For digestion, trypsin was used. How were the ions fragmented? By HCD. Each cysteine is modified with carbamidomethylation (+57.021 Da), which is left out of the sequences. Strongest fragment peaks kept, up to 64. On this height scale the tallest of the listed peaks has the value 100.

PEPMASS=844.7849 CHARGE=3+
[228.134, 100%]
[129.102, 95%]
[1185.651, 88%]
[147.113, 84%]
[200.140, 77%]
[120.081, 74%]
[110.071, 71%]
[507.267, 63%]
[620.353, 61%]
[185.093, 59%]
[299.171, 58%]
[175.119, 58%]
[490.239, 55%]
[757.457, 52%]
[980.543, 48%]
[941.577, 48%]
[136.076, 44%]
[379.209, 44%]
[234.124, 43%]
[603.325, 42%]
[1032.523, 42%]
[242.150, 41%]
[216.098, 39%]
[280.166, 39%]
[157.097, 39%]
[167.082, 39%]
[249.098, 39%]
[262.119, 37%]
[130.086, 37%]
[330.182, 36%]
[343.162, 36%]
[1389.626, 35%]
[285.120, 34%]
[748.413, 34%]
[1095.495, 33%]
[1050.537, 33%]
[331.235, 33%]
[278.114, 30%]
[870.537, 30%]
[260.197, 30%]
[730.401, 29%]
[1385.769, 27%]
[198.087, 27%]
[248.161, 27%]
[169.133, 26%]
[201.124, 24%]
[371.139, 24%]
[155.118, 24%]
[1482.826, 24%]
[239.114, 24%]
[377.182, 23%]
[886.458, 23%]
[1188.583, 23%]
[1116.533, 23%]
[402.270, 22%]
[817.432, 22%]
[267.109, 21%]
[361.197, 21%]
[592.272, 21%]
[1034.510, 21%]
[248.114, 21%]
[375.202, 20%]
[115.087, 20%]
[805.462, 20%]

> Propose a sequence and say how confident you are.
QHLQIQSSQPSLN(+0.98)EAIQNLAAIK
Conf.: confident, 99%

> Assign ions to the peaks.
110.071: imm(H), 129.102: y1-H2O, 130.086: y1-NH3, 147.113: y1, 157.097: int. PS-CO, 167.082: int. PS-H2O, 185.093: int. PS, 198.087: int. QS-H2O, 200.140: int. NL-CO, 201.124: int. SL, 216.098: int. QS, 228.134: int. NL, 242.150: int. LQ, 248.114: b2-H2O, 249.098: b2-NH3, 260.197: y2, 299.171: int. NLA, 331.235: y3, 361.197: b3-H2O, 379.209: b3, 402.270: y4, 490.239: b4-NH3, 507.267: b4, 603.325: b5-NH3, 620.353: b5, 730.401: b6-H2O, 748.413: b6, 757.457: y7, 817.432: b7-H2O, 870.537: y8, 941.577: y9, 1032.523: b9-H2O, 1050.537: b9, 1185.651: y11, 1385.769: y13, 1482.826: y14

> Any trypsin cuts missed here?
There are none.

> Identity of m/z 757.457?
The ion at m/z 757.457 is y7, corresponding to the last 7 residues (QNLAAIK), charge 1+.